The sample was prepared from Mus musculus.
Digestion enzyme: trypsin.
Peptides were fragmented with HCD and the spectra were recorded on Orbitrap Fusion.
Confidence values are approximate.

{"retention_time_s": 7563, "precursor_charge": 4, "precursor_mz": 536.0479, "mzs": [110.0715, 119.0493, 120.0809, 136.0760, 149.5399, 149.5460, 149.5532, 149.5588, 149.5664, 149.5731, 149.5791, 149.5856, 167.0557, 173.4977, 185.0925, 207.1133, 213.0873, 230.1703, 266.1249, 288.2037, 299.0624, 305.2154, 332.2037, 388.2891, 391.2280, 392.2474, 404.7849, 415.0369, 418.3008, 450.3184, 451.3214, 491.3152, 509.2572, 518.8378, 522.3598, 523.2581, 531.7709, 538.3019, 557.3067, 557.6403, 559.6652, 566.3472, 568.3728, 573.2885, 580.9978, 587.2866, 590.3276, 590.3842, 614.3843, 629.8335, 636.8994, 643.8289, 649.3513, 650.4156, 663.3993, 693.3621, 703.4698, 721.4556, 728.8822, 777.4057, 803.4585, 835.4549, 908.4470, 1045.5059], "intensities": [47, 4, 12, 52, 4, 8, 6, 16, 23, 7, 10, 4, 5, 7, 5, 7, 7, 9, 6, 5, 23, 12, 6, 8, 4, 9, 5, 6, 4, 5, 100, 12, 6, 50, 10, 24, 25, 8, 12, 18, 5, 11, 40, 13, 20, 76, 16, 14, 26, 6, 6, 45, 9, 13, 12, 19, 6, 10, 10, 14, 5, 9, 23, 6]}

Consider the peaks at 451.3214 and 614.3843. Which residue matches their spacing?
The two peaks differ by 163.0629; this matches tyrosine (Y), residue mass 163.0633.

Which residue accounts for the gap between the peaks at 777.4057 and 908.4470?
Spacing 131.0413 -> methionine (M), residue mass 131.0405.

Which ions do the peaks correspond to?
451.32 y1; 614.38 y2; 649.35 b3; 777.41 b4; 908.45 b5; 1045.51 b6; 523.26 b6++; 587.29 b7++; 643.83 b8++; 693.36 b9++; 728.88 b10++; 266.12 internal-HQ; 110.07 H immonium; 136.08 Y immonium; 305.22 whole tag

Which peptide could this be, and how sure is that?
(tmtpro)-TNEQMHQLVAAYK(tmtpro)
P(correct): 0.99

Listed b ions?
b3, b4, b5, b6, b7, b8, b9 and b10.

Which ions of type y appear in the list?
y1 and y2.

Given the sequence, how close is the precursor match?
+1.3 ppm, based on a calculated m/z of 536.0472.